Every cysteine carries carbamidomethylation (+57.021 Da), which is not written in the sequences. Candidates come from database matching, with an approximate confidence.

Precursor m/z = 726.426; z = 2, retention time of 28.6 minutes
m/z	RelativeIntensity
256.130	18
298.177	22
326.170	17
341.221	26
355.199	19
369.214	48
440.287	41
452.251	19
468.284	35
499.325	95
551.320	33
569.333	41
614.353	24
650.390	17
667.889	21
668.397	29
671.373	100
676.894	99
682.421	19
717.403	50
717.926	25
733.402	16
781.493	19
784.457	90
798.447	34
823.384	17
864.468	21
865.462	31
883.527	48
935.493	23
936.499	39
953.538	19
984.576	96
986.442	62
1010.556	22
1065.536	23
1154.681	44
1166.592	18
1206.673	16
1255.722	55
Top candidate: VPTGLTVLGN[Deamidated]GPVVK
Confidence in the match: 0.99
Chemical formula: C66H114N16O20; Calculated monoisotopic mass: 1450.8395 Da; Bonds covered: 12 of 14; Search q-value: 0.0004; Protein: Aminopeptidase (MXAN_6822, Q1CXD4); Location: 154-168; Protein's organism: Myxococcus xanthus; Measured neutral mass: 1450.837 Da; Stretches of unproven order: P12-V13, V14-K15
Assignments:
| m/z | ion |
|---|---|
| 256.13 | PTG internal |
| 298.18 | b3+ |
| 355.20 | b4+ |
| 369.21 | PTGL internal |
| 440.29 | a5+ |
| 468.28 | b5+ |
| 499.33 | y5+ |
| 551.32 | b6-H2O+ |
| 569.33 | b6+ |
| 614.35 | y6+ |
| 650.39 | b7-H2O+ |
| 667.89 | y14-H2O++ |
| 668.40 | b7+ |
| 671.37 | y7+ |
| 676.89 | y14++ |
| 784.46 | y8+ |
| 883.53 | y9+ |
| 936.50 | b10-NH3+ |
| 953.54 | b10+ |
| 984.58 | y10+ |
| 1010.56 | b11+ |
| 1154.68 | y12+ |
| 1206.67 | b13+ |
| 1255.72 | y13+ |

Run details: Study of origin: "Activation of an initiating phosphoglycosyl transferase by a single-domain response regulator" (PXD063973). The sample is from Myxococcus xanthus DK 1622. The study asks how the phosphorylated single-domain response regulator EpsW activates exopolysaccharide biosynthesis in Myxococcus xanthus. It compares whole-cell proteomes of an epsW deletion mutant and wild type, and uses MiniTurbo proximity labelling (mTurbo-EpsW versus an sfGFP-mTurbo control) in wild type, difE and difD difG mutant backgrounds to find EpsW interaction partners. Recorded for this sample: strain: DK1622 background; material: cells. Enzyme: trypsin. The fragmentation method was HCD, and the measurements were made on Orbitrap Exploris 480.